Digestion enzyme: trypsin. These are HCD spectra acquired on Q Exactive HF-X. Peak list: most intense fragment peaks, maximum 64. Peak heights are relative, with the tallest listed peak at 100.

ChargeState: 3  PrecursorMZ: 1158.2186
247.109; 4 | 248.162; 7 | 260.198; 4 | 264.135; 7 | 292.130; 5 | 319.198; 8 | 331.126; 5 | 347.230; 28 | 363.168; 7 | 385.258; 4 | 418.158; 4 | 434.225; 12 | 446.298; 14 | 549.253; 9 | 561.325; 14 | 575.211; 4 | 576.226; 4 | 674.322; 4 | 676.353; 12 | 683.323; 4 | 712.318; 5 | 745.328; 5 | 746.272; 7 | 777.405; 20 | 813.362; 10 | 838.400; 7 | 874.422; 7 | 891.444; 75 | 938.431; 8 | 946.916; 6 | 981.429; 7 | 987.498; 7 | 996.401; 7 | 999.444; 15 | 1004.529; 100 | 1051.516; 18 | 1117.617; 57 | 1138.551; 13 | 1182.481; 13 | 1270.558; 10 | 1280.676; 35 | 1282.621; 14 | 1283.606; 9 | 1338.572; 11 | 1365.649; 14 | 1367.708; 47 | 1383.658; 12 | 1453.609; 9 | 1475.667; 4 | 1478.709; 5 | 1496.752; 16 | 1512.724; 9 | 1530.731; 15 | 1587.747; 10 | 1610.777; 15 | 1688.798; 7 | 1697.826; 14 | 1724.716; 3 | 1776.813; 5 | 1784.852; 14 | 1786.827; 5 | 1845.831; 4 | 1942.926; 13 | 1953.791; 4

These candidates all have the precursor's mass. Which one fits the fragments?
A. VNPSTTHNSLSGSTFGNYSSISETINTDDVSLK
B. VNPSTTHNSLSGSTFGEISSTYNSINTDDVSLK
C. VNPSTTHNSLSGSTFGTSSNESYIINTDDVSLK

VNPSTTHNSLSGSTFGTSSNESYIINTDDVSLK, listed as C. Matched b and y ions: 16 for A, 16 for B and 22 for C.

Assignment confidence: near certain
Peak labels:
260.20	y2
331.13	int SNE
347.23	y3
418.16	int SSNE
446.30	y4
561.33	y5
676.35	y6
683.32	b14-H2O²⁺
777.41	y7
874.42	y8-NH3
891.44	y8
938.43	b9
987.50	y9-NH3
1004.53	y9
1051.52	b10
1117.62	y10
1138.55	b11
1280.68	y11
1365.65	b14-H2O
1367.71	y12
1383.66	b14
1496.75	y13
1512.72	b15-H2O
1530.73	b15
1587.75	b16
1688.80	b17
1697.83	y15
1784.85	y16
1845.83	b19-NH3
1942.93	y18